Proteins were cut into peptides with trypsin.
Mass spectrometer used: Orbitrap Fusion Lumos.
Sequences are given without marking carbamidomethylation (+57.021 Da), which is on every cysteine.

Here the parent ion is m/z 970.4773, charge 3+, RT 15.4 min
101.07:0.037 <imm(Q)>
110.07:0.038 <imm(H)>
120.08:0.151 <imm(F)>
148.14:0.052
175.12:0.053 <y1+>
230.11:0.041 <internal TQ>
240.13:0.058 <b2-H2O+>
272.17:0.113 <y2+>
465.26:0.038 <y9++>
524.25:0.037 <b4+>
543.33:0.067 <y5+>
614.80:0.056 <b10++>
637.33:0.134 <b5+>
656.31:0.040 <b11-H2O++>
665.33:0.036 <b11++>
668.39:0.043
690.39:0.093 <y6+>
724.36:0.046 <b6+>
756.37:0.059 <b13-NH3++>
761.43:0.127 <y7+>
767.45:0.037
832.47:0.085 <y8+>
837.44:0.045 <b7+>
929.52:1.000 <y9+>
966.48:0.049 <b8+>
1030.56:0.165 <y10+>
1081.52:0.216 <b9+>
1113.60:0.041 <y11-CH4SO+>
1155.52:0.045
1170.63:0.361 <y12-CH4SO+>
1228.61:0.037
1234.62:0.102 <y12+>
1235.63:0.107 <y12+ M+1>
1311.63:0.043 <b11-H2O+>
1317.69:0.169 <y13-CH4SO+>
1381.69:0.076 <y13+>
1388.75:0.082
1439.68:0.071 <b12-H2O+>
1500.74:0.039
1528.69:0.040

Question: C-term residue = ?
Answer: That is arginine (R).

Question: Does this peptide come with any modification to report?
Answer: The answer is yes: oxidation on M16.

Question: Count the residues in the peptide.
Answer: Peptide length = 26 residues.

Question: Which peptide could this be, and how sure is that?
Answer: KEEHLSIEDFTQAFGM[Oxidation]TPAAFSALPR (prob. 99%)

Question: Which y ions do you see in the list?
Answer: y1, y2, y5, y6, y7, y8, y9, y10, y12 and y13.